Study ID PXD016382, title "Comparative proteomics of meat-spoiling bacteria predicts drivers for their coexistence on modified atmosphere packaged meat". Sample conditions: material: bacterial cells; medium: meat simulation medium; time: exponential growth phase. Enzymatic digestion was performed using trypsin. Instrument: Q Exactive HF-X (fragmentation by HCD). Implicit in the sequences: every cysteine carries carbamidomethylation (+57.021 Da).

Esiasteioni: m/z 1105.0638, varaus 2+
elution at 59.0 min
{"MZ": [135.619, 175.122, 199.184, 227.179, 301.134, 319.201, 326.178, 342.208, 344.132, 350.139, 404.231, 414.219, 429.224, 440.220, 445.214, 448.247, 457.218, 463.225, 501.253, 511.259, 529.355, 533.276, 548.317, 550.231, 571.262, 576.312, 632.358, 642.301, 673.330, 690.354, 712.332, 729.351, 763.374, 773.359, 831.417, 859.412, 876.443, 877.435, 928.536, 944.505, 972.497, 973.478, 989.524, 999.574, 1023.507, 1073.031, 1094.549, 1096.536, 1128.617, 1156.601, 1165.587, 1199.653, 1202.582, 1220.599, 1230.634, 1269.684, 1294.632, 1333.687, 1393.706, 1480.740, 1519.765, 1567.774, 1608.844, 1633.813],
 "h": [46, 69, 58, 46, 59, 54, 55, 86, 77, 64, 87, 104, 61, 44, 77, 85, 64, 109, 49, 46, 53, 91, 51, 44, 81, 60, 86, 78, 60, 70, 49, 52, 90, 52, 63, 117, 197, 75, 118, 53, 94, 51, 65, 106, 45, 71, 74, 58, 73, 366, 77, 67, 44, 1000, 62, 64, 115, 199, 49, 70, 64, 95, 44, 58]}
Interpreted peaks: {"319.201": "y3", "350.139": "int FDS", "414.219": "int LNW", "445.214": "b4-H2O", "448.247": "y4", "463.225": "b4", "501.253": "int SLNW", "548.317": "a5", "576.312": "b5", "673.330": "b6-NH3", "690.354": "b6", "859.412": "b7-NH3", "876.443": "b7", "972.497": "b8-NH3", "989.524": "b8", "1156.601": "y11-CH4SO", "1202.582": "y11-H2O", "1220.599": "y11", "1269.684": "y12-CH4SO", "1333.687": "y12", "1519.765": "y13", "1633.813": "y14"}
Top hit: IFDSLNWIPNM[Oxidation]ETAIEATK
Conf.: 90%
Not ruled out: none
Mods: oxidation on M11
Molecular formula: C99H153N23O32S
Precursor mass error: +16.2 ppm
Explained intensity: 52%
Bond coverage: 7 of 18
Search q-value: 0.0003
Precursor neutral mass: 2208.113 Da
Residues whose order the peaks leave open: I1-S4, P9-I15, A17-K19
Probable second peptide in the scan: MPDLNASSVEAAM[Oxidation]LMVEGTAR (2+), giving y1 175.122, b3 344.132, y4 404.231, b4 457.218, y5 533.276, b5 571.262, b6 642.301, y9 1023.507, y10 1094.549, y11 1165.587, y12 1294.632, y13 1393.706, y14 1480.740, y15 1567.774